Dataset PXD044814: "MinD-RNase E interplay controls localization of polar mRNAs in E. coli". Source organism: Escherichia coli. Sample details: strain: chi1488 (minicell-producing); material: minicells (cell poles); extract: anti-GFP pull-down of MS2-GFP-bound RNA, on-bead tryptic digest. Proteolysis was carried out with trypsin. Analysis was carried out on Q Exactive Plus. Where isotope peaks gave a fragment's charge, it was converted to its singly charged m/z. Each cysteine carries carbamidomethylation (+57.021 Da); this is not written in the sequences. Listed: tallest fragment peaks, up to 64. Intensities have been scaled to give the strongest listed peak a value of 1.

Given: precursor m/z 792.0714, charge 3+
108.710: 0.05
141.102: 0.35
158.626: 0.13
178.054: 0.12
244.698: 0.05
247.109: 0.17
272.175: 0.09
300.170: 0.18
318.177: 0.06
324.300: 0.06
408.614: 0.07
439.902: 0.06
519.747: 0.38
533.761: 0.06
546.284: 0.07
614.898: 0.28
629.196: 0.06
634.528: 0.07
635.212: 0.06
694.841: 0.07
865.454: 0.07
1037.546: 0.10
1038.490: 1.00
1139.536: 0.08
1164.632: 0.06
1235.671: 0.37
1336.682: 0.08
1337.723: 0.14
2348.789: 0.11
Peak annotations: 318.177 y3 +NGK; 546.284 y5 +EV; 1038.490 y9; 519.747 y9++; 1139.536 y10 +T; 300.170 b2 +LW; 1164.632 b11; 1235.671 b12 +A; 272.175 a2
Peptide: LWQGRLPAGGQATPMTYEVNGK
How sure: strong, 90%
PTMs: none; Formula: C105H164N30O31S; Theoretical neutral mass: 2373.1899 Da; Error: +1.0 ppm; Share of listed intensity explained: 51%; Cleavages seen: 6 of 21; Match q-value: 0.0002; Protein match: Quinoprotein glucose dehydrogenase (gcd, P15877); Position in protein: 744-765; Organism: Escherichia coli; Neutral mass: 2373.192 Da; Stretches of unproven order: L1-W2, Q3-Q11, P14-Y17, E18-V19, N20-K22